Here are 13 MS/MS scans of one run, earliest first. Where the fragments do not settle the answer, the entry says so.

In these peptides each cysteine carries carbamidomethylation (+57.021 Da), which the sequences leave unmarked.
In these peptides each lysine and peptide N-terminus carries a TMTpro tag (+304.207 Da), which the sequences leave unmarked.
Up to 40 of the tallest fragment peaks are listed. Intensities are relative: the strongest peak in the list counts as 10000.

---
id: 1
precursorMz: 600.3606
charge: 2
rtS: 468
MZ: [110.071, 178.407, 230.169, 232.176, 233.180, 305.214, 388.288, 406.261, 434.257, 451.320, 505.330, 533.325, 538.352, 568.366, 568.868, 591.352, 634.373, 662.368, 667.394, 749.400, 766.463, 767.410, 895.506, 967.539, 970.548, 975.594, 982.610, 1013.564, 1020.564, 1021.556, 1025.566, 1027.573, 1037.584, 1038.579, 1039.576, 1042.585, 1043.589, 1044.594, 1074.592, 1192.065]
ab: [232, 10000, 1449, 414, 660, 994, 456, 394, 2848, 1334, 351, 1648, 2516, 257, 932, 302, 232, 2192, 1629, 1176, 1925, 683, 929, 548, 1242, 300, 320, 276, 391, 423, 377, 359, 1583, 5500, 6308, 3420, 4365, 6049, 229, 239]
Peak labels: nothing assigned
Peptide candidates: unknown
Neutral mass: 1198.707 Da

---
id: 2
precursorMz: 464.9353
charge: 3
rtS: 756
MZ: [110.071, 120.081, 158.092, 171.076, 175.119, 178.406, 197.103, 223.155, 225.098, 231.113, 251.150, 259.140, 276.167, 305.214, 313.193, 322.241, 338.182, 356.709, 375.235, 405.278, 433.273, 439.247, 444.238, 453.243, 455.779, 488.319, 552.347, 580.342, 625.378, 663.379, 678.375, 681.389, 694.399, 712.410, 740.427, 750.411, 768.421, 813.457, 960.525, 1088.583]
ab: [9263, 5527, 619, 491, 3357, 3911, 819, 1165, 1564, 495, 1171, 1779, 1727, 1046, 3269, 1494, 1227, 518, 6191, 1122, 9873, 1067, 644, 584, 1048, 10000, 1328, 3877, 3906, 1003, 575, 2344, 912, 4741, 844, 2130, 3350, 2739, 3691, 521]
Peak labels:
- 488.319: y4
- 433.273: b1
- 110.071: H immonium
- 375.235: y3
- 120.081: F immonium
- 712.410: y6
- 625.378: y5
- 580.342: b2
- 960.525: y8
- 175.119: y1
- 768.421: b4
- 313.193: y5++
- 813.457: y7
- 681.389: b3
- 750.411: b4-H2O
- 259.140: y2-NH3
- 276.167: y2
- 225.098: int SH
- 552.347: a2
- 338.182: int SHL
- 251.150: int HL
- 223.155: int HL-CO
- 405.278: a1
- 305.214: cleaved tag
- 663.379: b3-H2O
- 694.399: y6-H2O
- 740.427: a4
- 197.103: int SH-CO
- 444.238: b5-H2O++
- 158.092: y1-NH3
- 453.243: b5++
- 356.709: y6++
Peptide candidates: {"QFTSHLVTR": "probable"}
Theoretical neutral mass: 1391.7846 Da | Cleavages seen: 8 of 8 | Neutral mass: 1391.784 Da | Stretches of unproven order: none

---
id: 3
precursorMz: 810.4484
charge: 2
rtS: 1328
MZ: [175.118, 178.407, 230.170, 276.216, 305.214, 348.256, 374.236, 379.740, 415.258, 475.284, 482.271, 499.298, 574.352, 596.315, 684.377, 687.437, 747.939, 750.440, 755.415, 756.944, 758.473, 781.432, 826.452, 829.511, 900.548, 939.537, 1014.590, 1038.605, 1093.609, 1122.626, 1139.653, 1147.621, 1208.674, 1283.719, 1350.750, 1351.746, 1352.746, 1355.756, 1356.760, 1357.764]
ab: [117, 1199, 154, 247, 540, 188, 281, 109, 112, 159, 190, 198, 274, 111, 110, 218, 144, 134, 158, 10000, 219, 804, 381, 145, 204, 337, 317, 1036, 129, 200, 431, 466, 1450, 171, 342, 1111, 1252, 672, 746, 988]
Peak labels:
- 305.214: cleaved tag
- 499.298: y5
- 482.271: y5-NH3
- 348.256: a1
- 175.118: y1
- 596.315: y7-NH3
- 684.377: y8
Peptide candidates: {"APYRSGAGGPLGGR": "possible"}
Neutral mass: 1618.882 Da

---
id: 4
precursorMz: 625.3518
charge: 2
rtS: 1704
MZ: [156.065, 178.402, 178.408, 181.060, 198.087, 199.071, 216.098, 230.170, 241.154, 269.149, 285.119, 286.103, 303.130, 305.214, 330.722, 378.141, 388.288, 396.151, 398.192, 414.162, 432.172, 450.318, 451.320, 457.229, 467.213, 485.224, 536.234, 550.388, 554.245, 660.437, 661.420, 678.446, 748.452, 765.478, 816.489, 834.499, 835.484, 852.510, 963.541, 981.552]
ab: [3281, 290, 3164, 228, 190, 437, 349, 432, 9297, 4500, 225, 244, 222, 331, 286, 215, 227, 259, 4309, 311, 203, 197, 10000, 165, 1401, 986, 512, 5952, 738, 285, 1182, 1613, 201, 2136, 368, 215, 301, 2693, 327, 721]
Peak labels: nothing assigned
Peptide candidates: not identified
Neutral mass: 1248.689 Da

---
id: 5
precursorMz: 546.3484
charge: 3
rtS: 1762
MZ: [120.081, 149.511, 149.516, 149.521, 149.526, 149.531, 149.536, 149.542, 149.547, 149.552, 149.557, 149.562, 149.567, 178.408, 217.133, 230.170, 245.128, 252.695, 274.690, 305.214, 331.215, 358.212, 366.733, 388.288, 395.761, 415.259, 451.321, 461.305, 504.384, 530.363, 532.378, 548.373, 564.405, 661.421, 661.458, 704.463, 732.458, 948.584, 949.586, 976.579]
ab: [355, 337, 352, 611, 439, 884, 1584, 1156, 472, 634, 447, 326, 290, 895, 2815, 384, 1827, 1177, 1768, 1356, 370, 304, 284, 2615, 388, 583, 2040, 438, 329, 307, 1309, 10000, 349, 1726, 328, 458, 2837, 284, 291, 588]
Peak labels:
- 548.373: y2
- 451.321: y1
- 274.690: y2++
- 305.214: cleaved tag
- 976.579: b6
- 120.081: F immonium
- 661.458: y3
- 530.363: y2-H2O
- 358.212: int FLP
- 949.586: a6 isotope
- 948.584: a6
Peptide candidates: {"SLPQVFLPK": "possible"}
Neutral mass: 1636.023 Da

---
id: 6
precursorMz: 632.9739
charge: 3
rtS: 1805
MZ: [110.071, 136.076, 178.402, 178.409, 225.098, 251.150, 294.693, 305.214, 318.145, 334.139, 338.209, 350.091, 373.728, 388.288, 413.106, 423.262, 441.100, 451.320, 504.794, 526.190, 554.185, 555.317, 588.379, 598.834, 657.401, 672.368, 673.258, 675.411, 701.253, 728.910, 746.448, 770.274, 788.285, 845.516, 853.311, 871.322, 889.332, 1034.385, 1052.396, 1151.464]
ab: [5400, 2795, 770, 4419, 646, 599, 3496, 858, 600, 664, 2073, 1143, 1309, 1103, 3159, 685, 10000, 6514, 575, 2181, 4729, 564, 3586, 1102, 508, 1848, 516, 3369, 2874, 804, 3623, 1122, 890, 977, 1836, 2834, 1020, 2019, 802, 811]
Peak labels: nothing assigned
Peptide candidates: not identified
Neutral mass: 1895.900 Da

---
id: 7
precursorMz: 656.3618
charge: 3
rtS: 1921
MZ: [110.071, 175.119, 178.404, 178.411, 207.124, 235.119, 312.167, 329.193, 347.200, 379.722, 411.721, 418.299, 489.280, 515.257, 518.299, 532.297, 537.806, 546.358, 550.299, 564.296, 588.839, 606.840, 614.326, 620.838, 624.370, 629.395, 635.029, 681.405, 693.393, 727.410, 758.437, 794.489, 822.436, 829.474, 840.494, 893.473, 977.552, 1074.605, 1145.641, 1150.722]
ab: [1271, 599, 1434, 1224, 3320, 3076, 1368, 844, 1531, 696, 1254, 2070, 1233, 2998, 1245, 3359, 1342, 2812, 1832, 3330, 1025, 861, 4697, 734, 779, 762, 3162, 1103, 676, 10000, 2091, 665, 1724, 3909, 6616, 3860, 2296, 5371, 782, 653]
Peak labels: nothing assigned
Peptide candidates: unidentified
Neutral mass: 1966.064 Da

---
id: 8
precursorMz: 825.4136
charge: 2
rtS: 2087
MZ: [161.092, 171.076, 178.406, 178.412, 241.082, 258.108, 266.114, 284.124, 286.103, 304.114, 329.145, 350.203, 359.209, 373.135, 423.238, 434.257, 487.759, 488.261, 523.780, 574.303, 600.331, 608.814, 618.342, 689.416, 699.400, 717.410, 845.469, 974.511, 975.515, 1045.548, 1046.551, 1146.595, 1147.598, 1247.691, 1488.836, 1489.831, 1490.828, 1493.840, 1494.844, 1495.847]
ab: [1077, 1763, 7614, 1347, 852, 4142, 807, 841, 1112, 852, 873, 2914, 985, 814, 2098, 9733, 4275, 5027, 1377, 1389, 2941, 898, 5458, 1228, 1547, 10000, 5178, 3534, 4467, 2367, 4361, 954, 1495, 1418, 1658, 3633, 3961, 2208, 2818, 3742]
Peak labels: nothing assigned
Peptide candidates: none found
Neutral mass: 1648.813 Da

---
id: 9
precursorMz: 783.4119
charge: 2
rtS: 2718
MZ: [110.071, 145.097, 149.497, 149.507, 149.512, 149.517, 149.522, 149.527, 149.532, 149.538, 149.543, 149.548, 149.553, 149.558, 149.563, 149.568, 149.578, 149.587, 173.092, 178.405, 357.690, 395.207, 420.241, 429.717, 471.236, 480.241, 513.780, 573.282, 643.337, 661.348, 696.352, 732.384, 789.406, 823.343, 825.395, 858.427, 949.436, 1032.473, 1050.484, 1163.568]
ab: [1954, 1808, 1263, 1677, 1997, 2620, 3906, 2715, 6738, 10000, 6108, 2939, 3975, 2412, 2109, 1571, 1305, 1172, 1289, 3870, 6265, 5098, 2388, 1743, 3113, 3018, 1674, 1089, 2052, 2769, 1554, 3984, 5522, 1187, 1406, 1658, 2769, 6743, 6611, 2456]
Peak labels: nothing assigned
Peptide candidates: none found
Neutral mass: 1564.809 Da

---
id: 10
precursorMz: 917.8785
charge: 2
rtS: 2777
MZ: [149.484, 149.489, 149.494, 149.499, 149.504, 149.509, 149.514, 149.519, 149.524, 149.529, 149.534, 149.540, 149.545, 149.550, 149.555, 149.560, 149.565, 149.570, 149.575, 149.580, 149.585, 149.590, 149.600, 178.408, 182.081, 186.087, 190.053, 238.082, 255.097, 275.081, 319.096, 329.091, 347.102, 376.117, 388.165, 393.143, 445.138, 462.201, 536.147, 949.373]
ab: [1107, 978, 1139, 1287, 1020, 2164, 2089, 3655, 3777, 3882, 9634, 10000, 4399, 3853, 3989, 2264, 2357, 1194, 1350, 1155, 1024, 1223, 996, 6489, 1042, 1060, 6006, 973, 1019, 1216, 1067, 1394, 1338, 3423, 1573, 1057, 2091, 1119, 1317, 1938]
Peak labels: nothing assigned
Peptide candidates: no peptide assigned
Neutral mass: 1833.742 Da

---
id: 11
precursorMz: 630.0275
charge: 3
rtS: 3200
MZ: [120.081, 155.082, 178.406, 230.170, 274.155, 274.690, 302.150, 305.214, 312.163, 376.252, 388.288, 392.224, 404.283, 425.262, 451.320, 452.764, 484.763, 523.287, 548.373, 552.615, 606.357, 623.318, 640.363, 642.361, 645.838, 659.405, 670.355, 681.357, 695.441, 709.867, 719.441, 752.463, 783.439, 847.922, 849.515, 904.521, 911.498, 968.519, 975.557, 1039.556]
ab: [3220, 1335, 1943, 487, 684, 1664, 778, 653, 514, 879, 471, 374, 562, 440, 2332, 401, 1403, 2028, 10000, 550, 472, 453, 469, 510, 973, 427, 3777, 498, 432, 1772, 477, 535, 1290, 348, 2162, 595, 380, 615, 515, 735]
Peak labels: nothing assigned
Peptide candidates: no confident match
Neutral mass: 1887.061 Da

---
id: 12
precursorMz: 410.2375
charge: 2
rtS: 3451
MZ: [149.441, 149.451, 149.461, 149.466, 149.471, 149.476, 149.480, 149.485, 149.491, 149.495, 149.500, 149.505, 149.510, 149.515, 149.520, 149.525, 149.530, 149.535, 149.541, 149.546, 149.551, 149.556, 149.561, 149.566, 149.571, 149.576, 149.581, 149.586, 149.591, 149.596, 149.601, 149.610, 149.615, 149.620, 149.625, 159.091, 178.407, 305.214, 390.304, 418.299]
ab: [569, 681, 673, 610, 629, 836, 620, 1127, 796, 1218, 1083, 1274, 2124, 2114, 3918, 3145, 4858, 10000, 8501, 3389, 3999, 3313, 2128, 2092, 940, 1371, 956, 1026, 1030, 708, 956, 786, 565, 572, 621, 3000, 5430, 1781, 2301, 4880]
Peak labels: nothing assigned
Peptide candidates: no peptide assigned
Neutral mass: 818.460 Da

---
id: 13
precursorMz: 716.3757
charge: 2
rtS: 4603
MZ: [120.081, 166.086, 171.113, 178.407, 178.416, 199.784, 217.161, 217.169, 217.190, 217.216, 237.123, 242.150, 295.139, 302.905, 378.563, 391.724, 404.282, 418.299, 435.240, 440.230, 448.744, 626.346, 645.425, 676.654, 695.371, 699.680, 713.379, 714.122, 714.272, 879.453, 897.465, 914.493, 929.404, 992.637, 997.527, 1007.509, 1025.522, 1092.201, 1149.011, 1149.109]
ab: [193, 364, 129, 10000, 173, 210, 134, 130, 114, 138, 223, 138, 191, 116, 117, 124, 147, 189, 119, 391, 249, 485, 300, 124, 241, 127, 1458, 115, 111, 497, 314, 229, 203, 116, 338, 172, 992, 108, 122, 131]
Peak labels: nothing assigned
Peptide candidates: no peptide assigned
Neutral mass: 1430.737 Da

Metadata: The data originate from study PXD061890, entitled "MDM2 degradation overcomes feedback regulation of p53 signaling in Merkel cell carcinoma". Sample species: Homo sapiens. Enzyme used for proteolysis: trypsin. Spectra were acquired by HCD fragmentation; the instrument was Orbitrap Fusion Lumos.